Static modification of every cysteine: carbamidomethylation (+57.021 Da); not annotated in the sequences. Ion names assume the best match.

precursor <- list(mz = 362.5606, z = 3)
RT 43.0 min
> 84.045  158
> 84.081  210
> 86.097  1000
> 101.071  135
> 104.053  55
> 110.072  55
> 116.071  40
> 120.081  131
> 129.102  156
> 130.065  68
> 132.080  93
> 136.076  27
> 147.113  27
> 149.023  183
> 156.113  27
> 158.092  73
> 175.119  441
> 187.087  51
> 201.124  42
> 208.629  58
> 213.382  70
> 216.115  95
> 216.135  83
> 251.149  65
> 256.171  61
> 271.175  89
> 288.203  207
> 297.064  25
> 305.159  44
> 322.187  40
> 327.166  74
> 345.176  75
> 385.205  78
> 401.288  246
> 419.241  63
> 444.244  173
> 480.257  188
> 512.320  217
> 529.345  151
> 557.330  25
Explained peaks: 84.045: imm. E-H2O | 84.081: imm. K-NH3 | 86.097: imm. L/I | 101.071: imm. Q | 158.092: y1-NH3 | 175.119: y1 | 216.135: b2 | 271.175: y2-NH3 | 288.203: y2 | 327.166: b3-H2O | 345.176: b3 | 401.288: y3 | 444.244: b4 | 512.320: y4-NH3 | 529.345: y4 | 557.330: b5
Best candidate: SKEVLQILR - 99%
Modified residues: none | Chemical formula: C48H88N14O14 | Share of listed intensity explained: 66% | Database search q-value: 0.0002 | From protein: U5 small nuclear ribonucleoprotein 200 kDa helicase (DPMN_166285, A0A9D4EYC9) | Location: 287-295 | Protein's organism: Dreissena polymorpha

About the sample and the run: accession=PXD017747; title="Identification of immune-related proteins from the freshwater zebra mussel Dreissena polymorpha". organism=Dreissena polymorpha. Protease: trypsin. Source instrument: Q Exactive HF.